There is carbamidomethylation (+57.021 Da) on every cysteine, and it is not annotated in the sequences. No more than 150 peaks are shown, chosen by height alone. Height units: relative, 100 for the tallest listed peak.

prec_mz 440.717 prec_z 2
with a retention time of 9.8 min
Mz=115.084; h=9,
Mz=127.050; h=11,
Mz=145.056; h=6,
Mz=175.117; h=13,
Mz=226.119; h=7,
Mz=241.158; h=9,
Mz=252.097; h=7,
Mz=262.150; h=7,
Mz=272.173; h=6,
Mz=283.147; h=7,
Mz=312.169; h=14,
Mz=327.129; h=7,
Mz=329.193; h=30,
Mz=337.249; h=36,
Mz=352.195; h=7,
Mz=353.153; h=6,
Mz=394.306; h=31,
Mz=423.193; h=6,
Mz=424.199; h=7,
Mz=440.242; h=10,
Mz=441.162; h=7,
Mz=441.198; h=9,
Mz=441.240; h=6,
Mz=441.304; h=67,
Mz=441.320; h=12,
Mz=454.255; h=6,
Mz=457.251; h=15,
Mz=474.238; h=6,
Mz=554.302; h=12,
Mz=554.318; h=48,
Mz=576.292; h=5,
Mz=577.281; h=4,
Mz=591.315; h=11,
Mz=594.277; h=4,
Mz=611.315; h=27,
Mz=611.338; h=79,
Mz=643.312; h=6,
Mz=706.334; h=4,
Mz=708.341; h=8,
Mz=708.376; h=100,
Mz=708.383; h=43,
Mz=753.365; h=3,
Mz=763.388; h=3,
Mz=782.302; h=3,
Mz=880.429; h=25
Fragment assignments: 175.117 -> y(1), 252.097 -> b(3)-H2O, 272.173 -> y(2), 312.169 -> y(3)-NH3, 327.129 -> b(4), 329.193 -> y(3), 457.251 -> y(4), 554.302 -> y(5), 708.376 -> y(7), 880.429 -> precursor
Leading candidate: GDPGPQGPR
Certainty: near certain, 99%
Modified residues: none
Formula: C36H57N13O13
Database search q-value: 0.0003
Measured neutral mass: 879.419 Da
Order taken from the database: G1-D2, P3-G4

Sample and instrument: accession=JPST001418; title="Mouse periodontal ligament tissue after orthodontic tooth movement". Species sampled: Mus musculus. The study profiles the extracellular matrix proteome of mouse molar periodontal ligament and how it changes under mechanical loading. Orthodontic tooth movement was induced with a coil spring for 14 days, the contralateral molar served as control, and the mesial (compression) and distal (tension) sides of the ligament were laser-microdissected and analysed separately. Sample conditions: strain: C57BL/6J; material: periodontal ligament, distal side (tension); treatment: orthodontic tooth movement (Ni-Ti coil spring, 25 gf); time: 14 days. Proteins were proteolysed with trypsin. Analysis was carried out on TripleTOF 5600.